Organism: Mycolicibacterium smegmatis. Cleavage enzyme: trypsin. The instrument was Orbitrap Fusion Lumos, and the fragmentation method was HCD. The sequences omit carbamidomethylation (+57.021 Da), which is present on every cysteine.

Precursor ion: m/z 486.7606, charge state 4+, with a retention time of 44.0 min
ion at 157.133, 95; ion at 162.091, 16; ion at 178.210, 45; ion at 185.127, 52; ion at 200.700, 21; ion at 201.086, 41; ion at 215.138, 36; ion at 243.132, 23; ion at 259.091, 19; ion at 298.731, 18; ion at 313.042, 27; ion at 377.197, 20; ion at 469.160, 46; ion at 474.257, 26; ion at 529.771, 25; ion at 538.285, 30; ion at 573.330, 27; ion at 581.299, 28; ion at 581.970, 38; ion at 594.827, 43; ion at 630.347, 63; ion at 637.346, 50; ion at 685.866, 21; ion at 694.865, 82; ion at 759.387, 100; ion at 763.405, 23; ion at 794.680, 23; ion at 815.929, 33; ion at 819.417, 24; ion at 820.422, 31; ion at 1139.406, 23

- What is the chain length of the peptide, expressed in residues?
  A total of 17 residues.

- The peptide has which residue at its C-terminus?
  Arginine, written R.

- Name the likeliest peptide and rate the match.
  {"LAELEEALQKAKQDMAR": 0.99}

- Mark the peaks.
  a2 = 157.133, b2 = 185.127, internal AE = 201.086, internal EL-CO = 215.138, internal EL = 243.132, internal EE = 259.091, y3 = 377.197, y8 2+ = 474.257, y9-NH3 2+ = 529.771, y9 2+ = 538.285, y10 2+ = 594.827, y11 2+ = 630.347, y12-H2O 2+ = 685.866, y12 2+ = 694.865, y13 2+ = 759.387, y14 2+ = 815.929, y7 = 819.417

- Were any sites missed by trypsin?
  2, located after K10 and K12.

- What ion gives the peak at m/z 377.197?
  mz=377.197; ion=y3; description=the last 3 residues (MAR), charge 1+

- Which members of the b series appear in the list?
  b2.